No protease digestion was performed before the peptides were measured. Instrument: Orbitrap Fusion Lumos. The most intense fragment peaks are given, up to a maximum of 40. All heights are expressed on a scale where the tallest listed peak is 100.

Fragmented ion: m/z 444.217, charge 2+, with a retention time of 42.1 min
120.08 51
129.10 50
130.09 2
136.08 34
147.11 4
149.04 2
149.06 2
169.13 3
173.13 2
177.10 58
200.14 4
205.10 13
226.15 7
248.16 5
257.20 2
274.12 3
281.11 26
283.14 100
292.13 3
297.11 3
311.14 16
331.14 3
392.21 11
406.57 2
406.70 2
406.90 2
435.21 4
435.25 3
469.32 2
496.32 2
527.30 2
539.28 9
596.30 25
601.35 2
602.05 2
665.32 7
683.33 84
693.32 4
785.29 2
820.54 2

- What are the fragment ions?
  120.08 is imm. F; 129.10 is y1-H2O; 130.09 is y1-NH3; 147.11 is y1; 177.10 is a2; 205.10 is b2; 248.16 is y2; 274.12 is b3-H2O; 292.13 is b3; 331.14 is b4-H2O; 392.21 is y4; 406.70 is y8-H2O++; 435.21 is precursor-H2O++; 539.28 is y5; 596.30 is y6; 665.32 is y7-H2O; 683.33 is y7

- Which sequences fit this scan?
  GFSGFGSTK
Probability correct: 99%

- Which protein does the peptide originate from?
  Zinc finger matrin-type protein 2 (ZMAT2, Q96NC0), residues 188 to 196.